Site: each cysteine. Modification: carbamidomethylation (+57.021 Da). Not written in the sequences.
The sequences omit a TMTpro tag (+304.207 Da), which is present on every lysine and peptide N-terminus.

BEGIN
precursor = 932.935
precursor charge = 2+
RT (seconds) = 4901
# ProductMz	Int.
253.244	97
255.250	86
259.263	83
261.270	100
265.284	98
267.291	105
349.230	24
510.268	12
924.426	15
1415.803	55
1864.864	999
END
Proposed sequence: NIMDNSSSSDFTSR [60%]; none of these [40%]
Neutral mass: 1863.855 Da
Ions assigned: y4 = 510.268, prec-NH3++ = 924.426, prec = 1864.864

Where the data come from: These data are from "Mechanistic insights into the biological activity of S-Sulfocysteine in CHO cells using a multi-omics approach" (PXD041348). The sample was obtained from Cricetulus griseus. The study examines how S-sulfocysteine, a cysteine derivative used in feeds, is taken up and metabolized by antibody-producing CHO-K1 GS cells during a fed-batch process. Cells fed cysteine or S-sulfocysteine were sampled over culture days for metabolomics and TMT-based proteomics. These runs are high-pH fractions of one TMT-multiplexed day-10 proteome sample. The sample: run type: fraction series; strain: CHO-K1 GS; material: cells; extract: tryptic peptides, high pH reversed-phase fraction; fraction: fraction 2. Proteins were proteolysed with trypsin. Analysis was carried out on timsTOF Pro.